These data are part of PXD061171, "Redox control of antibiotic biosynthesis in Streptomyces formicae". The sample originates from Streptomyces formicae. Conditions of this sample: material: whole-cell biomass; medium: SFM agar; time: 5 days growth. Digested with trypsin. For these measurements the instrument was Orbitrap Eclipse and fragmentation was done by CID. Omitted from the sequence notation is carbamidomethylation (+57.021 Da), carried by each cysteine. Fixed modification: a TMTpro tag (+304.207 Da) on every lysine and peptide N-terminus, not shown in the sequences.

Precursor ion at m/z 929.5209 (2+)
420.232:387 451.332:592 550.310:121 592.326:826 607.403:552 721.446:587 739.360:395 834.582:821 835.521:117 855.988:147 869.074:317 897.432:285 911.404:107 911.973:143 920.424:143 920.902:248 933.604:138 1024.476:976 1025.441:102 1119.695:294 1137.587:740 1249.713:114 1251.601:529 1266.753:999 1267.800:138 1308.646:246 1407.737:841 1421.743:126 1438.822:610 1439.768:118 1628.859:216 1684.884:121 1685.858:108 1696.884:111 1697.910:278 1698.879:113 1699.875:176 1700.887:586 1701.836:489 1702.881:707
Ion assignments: {"y1": 451.332, "y3": 607.403, "y4": 721.446, "y6": 933.604, "y7": 1119.695, "y8": 1266.753, "y10": 1438.822, "b1": 420.232, "b4": 739.360, "b6": 1024.476, "b7": 1137.587, "b8": 1251.601, "b9": 1308.646, "b10": 1407.737, "y8-NH3": 1249.713, "y10-NH3": 1421.743}
Leading candidate: DGDFWVLNGVK [near certain]
Mods: only the fixed ones
Precursor error: -0.5 ppm
Backbone bonds with an ion: 9 of 10
Neutral mass: 1857.027 Da
Residues whose order the peaks leave open: G2-D3